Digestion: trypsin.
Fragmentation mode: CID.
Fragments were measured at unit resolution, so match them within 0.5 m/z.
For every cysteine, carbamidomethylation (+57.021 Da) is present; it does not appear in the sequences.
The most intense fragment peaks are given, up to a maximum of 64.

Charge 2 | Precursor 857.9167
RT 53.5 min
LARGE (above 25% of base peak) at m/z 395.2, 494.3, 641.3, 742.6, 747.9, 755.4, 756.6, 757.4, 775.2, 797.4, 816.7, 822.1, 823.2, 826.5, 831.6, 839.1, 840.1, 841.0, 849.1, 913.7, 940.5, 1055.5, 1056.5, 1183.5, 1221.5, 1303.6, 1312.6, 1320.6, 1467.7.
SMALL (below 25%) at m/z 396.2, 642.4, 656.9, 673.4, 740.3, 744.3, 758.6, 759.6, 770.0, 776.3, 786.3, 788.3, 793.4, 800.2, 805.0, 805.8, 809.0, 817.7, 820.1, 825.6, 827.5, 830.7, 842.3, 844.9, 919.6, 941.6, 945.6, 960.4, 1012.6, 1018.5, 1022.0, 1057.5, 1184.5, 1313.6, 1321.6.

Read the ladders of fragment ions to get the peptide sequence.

A neutral mass of 1713.819 Da follows from the precursor at m/z 857.9167 with charge 2+.

With water plus a proton (19.018) as the starting point, the y ladder from the C-terminus reads:
y 395.2: +376.2 = residues not identified by this step
y 494.3: +99.1 = V
y 641.3: +147.0 = F
y 755.4: +114.1 = N
y 826.5: +71.1 = A
y 940.5: +114.0 = N
y 1055.5: +115.0 = D
y 1183.5: +128.0 = K/Q
y 1312.6: +129.1 = E
Subtracting the last y ion from MH+: 402.2 = residues not identified by this step

Start at 1.007 (a proton) and follow the b series from the N-terminus:
b 775.2: +774.2 = residues not identified by this step
b 960.4: +185.2 = a mass that would fit A + N, or G + K/Q
b 1221.5: +261.1 = a mass that would fit C(+57.02) + T, or F + N, or M(+15.99) + N
b 1320.6: +99.1 = V
b 1467.7: +147.1 = F
Interval from the last b ion to the full peptide (MH+ less H2O): 229.1 = a mass that would fit D + N, or K/Q + T

Result: (402.2 Da)E(K/Q)DNANFVF(229.1 Da), incomplete where a mass is shown.

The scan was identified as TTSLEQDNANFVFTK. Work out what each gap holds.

402.2 = TTSL (calculated 402.211)
229.1 = TK (calculated 229.143)
Peptide mass: 1713.821 Da (calculated).

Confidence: confident, 99%
Peak annotations: 395.2 -> y3+, 494.3 -> y4+, 641.3 -> y5+, 755.4 -> y6+, 826.5 -> y7+, 940.5 -> y8+, 1055.5 -> y9+, 1183.5 -> y10+, 1312.6 -> y11+, 656.9 -> y11++, 775.2 -> b7+, 960.4 -> b9+, 1221.5 -> b11+, 1320.6 -> b12+, 1467.7 -> b13+, 1303.6 -> b12-NH3+, 849.1 -> prec-H2O++, 396.2 -> y3+ isotope, 827.5 -> y7+ isotope, 941.6 -> y8+ isotope, 1184.5 -> y10+ isotope, 1313.6 -> y11+ isotope, 1321.6 -> b12+ isotope